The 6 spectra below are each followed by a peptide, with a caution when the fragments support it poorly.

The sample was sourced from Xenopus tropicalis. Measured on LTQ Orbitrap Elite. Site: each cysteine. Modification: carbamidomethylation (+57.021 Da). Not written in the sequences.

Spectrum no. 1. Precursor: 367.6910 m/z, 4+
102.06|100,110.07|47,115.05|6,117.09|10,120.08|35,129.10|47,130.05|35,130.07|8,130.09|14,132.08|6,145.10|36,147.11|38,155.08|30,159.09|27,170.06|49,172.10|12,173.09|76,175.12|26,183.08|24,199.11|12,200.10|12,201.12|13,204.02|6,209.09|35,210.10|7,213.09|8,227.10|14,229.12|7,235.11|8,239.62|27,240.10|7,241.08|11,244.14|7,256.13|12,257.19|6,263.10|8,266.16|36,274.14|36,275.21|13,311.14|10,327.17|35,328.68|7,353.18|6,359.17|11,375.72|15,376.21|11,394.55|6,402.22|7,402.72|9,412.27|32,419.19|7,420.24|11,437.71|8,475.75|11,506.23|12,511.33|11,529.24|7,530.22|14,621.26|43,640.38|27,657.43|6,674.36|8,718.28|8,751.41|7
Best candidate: TATPEQ(+0.98)AQEVHKK (likely, 80%); alternatively TATPEQAQ(+0.98)EVHKK (long shot, 15%)
Same sequence; the site is what is uncertain.
Marked peaks for the leading candidate: 102.06 = imm. E; 173.09 = b2; 110.07 = imm. H; 129.10 = y1-H2O; 147.11 = y1; 145.10 = a2; 274.14 = b3; 412.27 = y3; 155.08 = b2-H2O; 640.38 = y5; 375.72 = y6-H2O(2+); 130.09 = y1-NH3; 275.21 = y2; 256.13 = b3-H2O; 511.33 = y4; 475.75 = y8-H2O(2+); 420.24 = y7(2+); 376.21 = y6-NH3(2+); 751.41 = y6-NH3; 353.18 = b4-H2O; 257.19 = y2-H2O

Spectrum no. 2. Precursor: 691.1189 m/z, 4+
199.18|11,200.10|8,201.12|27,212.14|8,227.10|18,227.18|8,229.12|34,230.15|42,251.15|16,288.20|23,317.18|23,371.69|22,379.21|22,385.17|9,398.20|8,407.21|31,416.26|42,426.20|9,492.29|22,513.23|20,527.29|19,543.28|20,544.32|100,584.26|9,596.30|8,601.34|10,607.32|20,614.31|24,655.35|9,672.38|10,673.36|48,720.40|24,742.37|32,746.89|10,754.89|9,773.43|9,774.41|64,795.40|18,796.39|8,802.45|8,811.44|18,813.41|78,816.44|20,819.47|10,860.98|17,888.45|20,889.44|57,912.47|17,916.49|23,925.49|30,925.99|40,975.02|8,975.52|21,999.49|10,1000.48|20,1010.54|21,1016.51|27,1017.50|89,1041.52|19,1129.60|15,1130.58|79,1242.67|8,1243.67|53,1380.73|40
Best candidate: TKSPEAQAVEVLQHLIQDTQ(+0.98)QQIR (very likely, 95%)
Marked peaks: 544.32 = y4; 1017.50 = y8; 1130.58 = y9; 813.41 = b8; 774.41 = y6; 889.44 = y7; 1243.67 = y10; 673.36 = y5; 230.15 = b2; 416.26 = y3; 925.99 = y15(2+) M+1; 1380.73 = y11; 229.12 = VE internal; 742.37 = b7; 407.21 = b8(2+); 925.49 = y15(2+); 201.12 = VE-CO internal; 614.31 = b6; 317.18 = b3; 288.20 = y2; 916.49 = y15-H2O(2+); 379.21 = LQH internal; 492.29 = LQHL internal; 371.69 = b7(2+); 1010.54 = y17(2+); 816.44 = b15(2+); 543.28 = b5; 1000.48 = y8-NH3; 1041.52 = b10; 527.29 = y4-NH3; 811.44 = y13(2+); 795.40 = b8-H2O; 227.10 = PE internal; 860.98 = y14(2+); 912.47 = b9; 251.15 = HL internal; 199.18 = LI-CO internal; 999.49 = y8-H2O; 426.20 = PEAQ internal; 754.89 = y12(2+); 385.17 = SPEA internal; 227.18 = LI internal; 200.10 = AQ internal; 596.30 = b6-H2O; 398.20 = b8-H2O(2+); 975.02 = y16(2+); 796.39 = b8-NH3; 212.14 = b2-H2O

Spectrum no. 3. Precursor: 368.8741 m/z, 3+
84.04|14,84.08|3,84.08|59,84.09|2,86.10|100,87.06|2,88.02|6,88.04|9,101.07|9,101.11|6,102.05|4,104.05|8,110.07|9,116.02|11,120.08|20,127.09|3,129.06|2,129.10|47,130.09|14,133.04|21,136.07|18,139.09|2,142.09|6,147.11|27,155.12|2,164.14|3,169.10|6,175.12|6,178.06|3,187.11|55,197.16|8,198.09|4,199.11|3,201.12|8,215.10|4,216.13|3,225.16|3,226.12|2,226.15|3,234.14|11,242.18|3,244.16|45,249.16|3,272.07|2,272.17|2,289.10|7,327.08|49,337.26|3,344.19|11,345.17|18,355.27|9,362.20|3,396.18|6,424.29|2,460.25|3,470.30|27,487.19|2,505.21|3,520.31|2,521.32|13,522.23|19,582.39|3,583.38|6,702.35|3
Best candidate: KLIDLCQSK (near certain, 99%)
Marked peaks: 86.10 = imm. L/I; 84.08 = imm. K-NH3; 129.10 = y1-H2O; 147.11 = y1; 470.30 = b4; 133.04 = imm. C(cam); 522.23 = y4; 345.17 = y3-NH3; 130.09 = y1-NH3; 84.04 = imm. Q-NH3; 234.14 = y2; 344.19 = y3-H2O; 88.04 = imm. D; 355.27 = b3; 101.07 = imm. Q; 101.11 = a1; 583.38 = b5; 216.13 = y2-H2O; 337.26 = b3-H2O; 225.16 = b2-NH3; 242.18 = b2; 362.20 = y3; 505.21 = y4-NH3

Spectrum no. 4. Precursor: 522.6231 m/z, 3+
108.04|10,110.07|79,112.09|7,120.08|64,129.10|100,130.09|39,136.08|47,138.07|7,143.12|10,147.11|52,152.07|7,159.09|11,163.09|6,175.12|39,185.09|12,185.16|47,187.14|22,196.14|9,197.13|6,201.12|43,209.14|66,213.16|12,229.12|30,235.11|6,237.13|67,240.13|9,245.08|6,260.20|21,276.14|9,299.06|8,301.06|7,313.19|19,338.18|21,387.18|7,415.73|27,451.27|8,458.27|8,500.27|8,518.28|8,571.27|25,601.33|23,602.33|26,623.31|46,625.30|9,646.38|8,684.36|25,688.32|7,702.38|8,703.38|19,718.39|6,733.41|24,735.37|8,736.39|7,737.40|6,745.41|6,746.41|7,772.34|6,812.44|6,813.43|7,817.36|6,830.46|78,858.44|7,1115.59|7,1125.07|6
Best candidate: HVTLN(+0.98)GLPSKEEIK (near certain, 99%)
Marked peaks: 129.10 = y1-H2O; 110.07 = imm. H; 830.46 = y7; 237.13 = b2; 209.14 = a2; 147.11 = y1; 623.31 = b6; 201.12 = VT internal; 130.09 = y1-NH3; 229.12 = LN(+0.98) internal; 415.73 = y7(2+); 571.27 = PSKEE internal; 684.36 = PSKEEI internal; 733.41 = y6; 338.18 = b3; 260.20 = y2; 313.19 = PSK internal; 185.09 = PS internal; 518.28 = y4; 646.38 = y5; 500.27 = y4-H2O; 451.27 = b4; 1115.59 = y10; 387.18 = KEE internal; 813.43 = y7-NH3; 812.44 = y7-H2O; 718.39 = b7-H2O

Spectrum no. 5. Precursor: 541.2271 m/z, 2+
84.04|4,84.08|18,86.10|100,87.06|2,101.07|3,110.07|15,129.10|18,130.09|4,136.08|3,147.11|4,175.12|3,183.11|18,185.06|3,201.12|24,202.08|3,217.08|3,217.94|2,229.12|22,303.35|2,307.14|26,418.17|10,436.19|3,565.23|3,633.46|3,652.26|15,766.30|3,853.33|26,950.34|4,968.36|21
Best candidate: LDSNSEECK (near certain, 99%)
Marked peaks: 86.10 = imm. L/I; 853.33 = y7; 307.14 = y2; 201.12 = a2; 229.12 = b2; 968.36 = y8; 84.08 = imm. K-NH3; 129.10 = y1-H2O; 652.26 = y5; 418.17 = y3-H2O; 147.11 = y1; 84.04 = imm. E-H2O; 130.09 = y1-NH3; 950.34 = y8-H2O; 436.19 = y3; 217.08 = SE internal; 766.30 = y6; 565.23 = y4; 202.08 = SN internal; 87.06 = imm. N

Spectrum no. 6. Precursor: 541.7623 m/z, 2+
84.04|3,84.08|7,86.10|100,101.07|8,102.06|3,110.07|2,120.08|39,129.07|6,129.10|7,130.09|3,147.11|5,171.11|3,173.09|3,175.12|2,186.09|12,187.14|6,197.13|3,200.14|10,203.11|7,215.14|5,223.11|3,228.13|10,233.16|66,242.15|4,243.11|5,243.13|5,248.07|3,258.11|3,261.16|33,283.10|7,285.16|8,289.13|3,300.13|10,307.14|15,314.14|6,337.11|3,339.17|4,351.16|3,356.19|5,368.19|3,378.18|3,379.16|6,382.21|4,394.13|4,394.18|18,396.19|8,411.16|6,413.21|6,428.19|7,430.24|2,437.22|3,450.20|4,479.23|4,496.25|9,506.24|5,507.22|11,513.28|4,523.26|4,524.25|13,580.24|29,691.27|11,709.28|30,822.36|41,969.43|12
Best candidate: IFIEGESCK (near certain, 99%)
Marked peaks: 86.10 = imm. L/I; 233.16 = a2; 822.36 = y7; 120.08 = imm. F; 261.16 = b2; 709.28 = y6; 580.24 = y5; 394.18 = y3; 307.14 = y2; 969.43 = y8; 691.27 = y6-H2O; 84.08 = imm. K-NH3; 129.10 = y1-H2O; 147.11 = y1; 215.14 = IE-CO internal; 243.13 = IE internal; 248.07 = SC internal; 84.04 = imm. E-H2O; 130.09 = y1-NH3; 289.13 = y2-H2O; 102.06 = imm. E